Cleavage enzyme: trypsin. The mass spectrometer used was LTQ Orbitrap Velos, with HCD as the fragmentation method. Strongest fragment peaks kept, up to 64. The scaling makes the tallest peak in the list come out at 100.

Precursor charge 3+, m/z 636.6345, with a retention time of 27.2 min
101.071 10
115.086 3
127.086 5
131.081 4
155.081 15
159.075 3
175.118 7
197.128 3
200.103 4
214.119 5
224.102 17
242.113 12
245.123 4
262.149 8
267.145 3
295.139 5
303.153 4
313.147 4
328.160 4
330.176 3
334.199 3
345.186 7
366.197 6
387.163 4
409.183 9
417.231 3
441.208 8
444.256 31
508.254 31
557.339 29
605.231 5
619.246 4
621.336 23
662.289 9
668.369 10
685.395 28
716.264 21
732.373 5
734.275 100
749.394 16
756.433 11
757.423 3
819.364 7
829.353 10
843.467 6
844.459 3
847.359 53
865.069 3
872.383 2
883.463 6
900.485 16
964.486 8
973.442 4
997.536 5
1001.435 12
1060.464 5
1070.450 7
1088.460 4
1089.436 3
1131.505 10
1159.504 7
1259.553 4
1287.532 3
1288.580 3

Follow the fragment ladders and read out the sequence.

Precursor (3+) at m/z 636.6345: neutral mass 1906.882 Da.

Reading the y ions from the C-terminus, with water plus a proton (19.018) as the start:
y1 175.118: +156.100 = R
y2 262.149: +87.031 = S
y3 409.183: +147.034 = M(+15.99)
y4 508.254: +99.071 = V
y5 621.336: +113.082 = L/I
y6 749.394: +128.058 = Q
y? 964.486: +215.092 = a mass that would fit N + T, or Q + S
Step from the final y ion to the whole peptide (MH+): 943.40 = a gap that this step does not resolve

Series: b; read from: N-terminus; start: a proton (1.007):
b? 619.246: +618.239 = a gap that this step does not resolve
b? 734.275: +115.029 = D
b? 847.359: +113.084 = L/I
b? 1001.435: +154.076 = a mass that would fit G + P
b? 1088.460: +87.025 = S
b? 1159.504: +71.044 = A

The complement of y 964.486 lies 97.05 from b 847.359: P
The complement of y 964.486 lies 57.02 from b 1001.435: G

From these steps alone: {618.239}DLPGSAQLVM(+15.99)SR. I and L are not distinguished.

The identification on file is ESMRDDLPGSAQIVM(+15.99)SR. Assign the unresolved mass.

618.239: ESMRD, 618.243 by calculation
Peptide mass: 1906.888 Da (calculated).

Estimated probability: 99%
Annotation: {"101.071": "imm. Q", "127.086": "int. PG-28", "131.081": "int. SA-28", "155.081": "int. PG", "159.075": "int. SA", "175.118": "y1", "200.103": "int. AQ", "224.102": "int. PGS-18", "242.113": "int. PGS", "245.123": "y2-17", "262.149": "y2", "313.147": "int. PGSA", "345.186": "y3-64", "366.197": "y6-18^2", "387.163": "int. RDD", "409.183": "y3", "441.208": "int. PGSAQ", "444.256": "y4-64", "508.254": "y4", "557.339": "y5-64", "619.246": "b5", "621.336": "y5", "685.395": "y6-64", "716.264": "b6-18", "732.373": "y6-17", "734.275": "b6", "749.394": "y6", "756.433": "y7-64", "819.364": "a7", "829.353": "b7-18", "843.467": "y8-64", "847.359": "b7", "900.485": "y9-64", "964.486": "y9", "973.442": "a9", "997.536": "y10-64", "1001.435": "b9", "1060.464": "a10", "1070.450": "b10-18", "1088.460": "b10", "1131.505": "a11", "1159.504": "b11"}